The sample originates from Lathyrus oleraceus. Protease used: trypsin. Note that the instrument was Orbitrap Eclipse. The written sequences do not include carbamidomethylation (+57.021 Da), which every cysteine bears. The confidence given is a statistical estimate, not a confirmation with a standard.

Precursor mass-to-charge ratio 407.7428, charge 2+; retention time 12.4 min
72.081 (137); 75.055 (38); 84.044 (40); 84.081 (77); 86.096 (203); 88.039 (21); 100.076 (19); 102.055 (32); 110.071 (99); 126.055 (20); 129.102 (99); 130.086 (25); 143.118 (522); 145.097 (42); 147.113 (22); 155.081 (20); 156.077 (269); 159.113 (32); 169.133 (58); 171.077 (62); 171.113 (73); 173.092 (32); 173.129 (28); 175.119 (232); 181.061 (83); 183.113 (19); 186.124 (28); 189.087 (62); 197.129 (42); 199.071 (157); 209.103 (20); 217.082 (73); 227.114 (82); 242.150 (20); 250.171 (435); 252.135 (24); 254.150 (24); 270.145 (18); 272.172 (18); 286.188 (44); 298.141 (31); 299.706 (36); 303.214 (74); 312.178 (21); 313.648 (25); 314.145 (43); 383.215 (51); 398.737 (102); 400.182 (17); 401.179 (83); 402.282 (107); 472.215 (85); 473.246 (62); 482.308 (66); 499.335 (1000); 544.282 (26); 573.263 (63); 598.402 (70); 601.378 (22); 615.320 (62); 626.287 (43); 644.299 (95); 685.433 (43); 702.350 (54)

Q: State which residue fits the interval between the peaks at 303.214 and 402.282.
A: Here the gap is 99.068, a match for valine (V) with its residue mass of 99.068.

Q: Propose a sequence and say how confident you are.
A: ESVPVKR, 99%

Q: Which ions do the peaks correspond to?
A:
72.08,imm. V
84.04,imm. E-H2O
84.08,imm. K-NH3
102.06,a1
169.13,internal VP-CO
175.12,y1
189.09,a2
197.13,internal VP
199.07,b2-H2O
217.08,b2
250.17,y4++
286.19,y2-NH3
298.14,b3-H2O
299.71,y5++
303.21,y2
398.74,prec-H2O++
402.28,y3
482.31,y4-NH3
499.34,y4
598.40,y5
685.43,y6
Further peaks fit a co-eluting peptide: LSAAPNSR [z=2] - y4 473.25, y5 544.28, y6 615.32, y7 702.35